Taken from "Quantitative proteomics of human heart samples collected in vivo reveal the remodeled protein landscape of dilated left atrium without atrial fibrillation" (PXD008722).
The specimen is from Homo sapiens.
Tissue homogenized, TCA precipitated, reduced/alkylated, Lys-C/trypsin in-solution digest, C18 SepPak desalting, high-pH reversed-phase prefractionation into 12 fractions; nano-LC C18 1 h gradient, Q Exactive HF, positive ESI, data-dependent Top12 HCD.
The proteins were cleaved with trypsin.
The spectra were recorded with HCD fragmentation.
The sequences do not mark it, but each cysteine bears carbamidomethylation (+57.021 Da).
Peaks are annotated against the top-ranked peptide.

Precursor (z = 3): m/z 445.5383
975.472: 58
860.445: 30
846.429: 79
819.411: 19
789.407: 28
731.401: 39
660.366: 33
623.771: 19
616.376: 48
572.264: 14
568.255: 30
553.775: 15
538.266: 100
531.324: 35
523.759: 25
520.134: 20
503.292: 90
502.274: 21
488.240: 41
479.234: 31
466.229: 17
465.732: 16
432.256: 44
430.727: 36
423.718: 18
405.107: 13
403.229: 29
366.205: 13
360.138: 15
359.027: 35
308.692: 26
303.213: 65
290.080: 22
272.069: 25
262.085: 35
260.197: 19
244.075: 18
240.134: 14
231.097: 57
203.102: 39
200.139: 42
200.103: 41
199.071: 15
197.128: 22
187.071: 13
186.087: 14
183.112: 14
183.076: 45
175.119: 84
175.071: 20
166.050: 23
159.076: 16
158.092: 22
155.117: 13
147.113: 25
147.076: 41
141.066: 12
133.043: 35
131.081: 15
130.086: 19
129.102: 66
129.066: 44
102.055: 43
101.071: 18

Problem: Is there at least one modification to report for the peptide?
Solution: Negative.

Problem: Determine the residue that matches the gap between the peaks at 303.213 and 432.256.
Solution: For a gap of 129.043, the match is glutamate (E), with residue mass 129.043.

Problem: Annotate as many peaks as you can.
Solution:
175.119  y1 +R
303.213  y2 +K
432.256  y3 +E
503.292  y4 +A
616.376  y5 +L
308.692  y5^2
731.401  y6 +D
366.205  y6^2
846.429  y7 +D
423.718  y7^2
975.472  y8 +E
488.240  y8^2
568.255  y9^2 +C
200.103  b2 +AQ
158.092  y1-17
479.234  y8-18^2
623.771  y10-17^2
183.076  b2-17
405.107  internal CED
520.134  internal CEDD
101.071  imm Q
102.055  imm E
133.043  imm C(cam)

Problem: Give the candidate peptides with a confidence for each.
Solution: AQCEDDLAEKR
Confidence in the match: 0.99